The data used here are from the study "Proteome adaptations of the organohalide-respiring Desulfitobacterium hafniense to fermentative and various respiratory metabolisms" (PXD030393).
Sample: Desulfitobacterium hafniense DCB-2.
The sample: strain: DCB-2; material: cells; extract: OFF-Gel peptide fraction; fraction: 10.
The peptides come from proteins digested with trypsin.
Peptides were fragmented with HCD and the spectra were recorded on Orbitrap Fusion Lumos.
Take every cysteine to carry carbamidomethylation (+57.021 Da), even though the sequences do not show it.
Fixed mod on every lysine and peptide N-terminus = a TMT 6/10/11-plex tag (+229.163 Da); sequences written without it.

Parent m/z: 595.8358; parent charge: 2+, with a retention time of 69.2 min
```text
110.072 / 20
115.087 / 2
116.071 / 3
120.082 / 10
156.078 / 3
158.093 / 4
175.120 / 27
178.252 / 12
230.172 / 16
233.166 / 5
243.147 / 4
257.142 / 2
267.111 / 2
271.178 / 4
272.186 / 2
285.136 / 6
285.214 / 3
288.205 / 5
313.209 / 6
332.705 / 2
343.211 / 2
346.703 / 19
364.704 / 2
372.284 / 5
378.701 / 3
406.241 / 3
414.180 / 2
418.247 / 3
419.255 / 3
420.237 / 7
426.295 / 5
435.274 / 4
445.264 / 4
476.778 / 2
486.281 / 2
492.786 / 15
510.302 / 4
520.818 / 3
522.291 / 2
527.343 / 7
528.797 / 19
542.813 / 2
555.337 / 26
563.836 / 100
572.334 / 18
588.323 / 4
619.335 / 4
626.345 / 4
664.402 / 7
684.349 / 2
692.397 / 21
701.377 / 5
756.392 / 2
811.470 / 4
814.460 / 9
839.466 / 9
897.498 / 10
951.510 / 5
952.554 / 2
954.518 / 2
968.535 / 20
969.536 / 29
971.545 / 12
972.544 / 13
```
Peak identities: 563.836 precursor-CH4SO^2+; 175.120 y1; 555.337 b3-CH4SO; 692.397 b4-CH4SO; 110.072 immonium H; 572.334 y4; 230.172 whole tag; 120.082 immonium F; 814.460 y6; 839.466 b5-CH4SO; 288.205 y2; 701.377 y5; 426.295 b2-CH4SO; 619.335 b3; 271.178 y2-NH3; 158.093 y1-NH3; 435.274 y3; 378.701 b4^2+; 418.247 y3-NH3; 756.392 b4; 414.180 int EHF; 952.554 b6-CH4SO; 684.349 y5-NH3
Peptide candidates:
1. M[Oxidation]LEHFIR, probability 0.99
PTMs: oxidation on M1 | Molecular formula: C51[13C]4H88N13[15N]O13S | Mass error: +7.5 ppm | Matched intensity: 53% | Backbone bonds with an ion: 6 of 6 | Protein's organism: Desulfitobacterium hafniense | Precursor neutral mass: 1189.657 Da | Order not shown by the fragments: none